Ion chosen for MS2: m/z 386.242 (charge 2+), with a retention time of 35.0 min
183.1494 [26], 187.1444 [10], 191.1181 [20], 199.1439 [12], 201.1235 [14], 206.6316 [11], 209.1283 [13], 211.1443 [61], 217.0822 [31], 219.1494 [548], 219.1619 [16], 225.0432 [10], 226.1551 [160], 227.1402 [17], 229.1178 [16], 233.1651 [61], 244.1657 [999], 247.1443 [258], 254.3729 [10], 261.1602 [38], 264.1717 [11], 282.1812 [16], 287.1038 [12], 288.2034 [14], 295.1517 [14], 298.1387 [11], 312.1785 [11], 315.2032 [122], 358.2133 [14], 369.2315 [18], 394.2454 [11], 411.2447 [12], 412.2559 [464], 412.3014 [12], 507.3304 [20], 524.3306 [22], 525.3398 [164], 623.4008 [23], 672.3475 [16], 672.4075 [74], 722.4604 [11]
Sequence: VFIPAPK 99%
Chemical formula: C39H62N8O8 | Calculated mass: 770.4691 Da | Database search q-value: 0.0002 | From protein: Quinolinate synthase (nadA, Q8KEW2) | Location: 263-269 | Neutral mass: 770.469 Da
Ions assigned:
y(2)	244.1657
a(2)	219.1494
y(4)	412.2559
b(2)	247.1443
y(5)	525.3398
y(2)-H2O	226.1551
y(3)	315.2032
y(6)	672.4075
internal-IP	211.1443
internal-FI-CO	233.1651
internal-FI	261.1602
internal-IP-CO	183.1494
y(2)-NH3	227.1402
internal-IPA	282.1812
internal-FIP	358.2133
y(4)²⁺	206.6316
y(4)-H2O	394.2454

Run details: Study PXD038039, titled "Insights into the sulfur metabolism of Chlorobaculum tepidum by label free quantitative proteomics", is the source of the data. This one is from Chlorobaculum tepidum TLS. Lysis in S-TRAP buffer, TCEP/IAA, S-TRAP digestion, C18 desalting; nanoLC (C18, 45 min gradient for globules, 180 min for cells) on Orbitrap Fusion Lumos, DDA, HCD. Experimental condition: material: extracellular sulfur globules; time: 40 hours post incubation. Cleavage enzyme: trypsin. Which fragmentation method? HCD.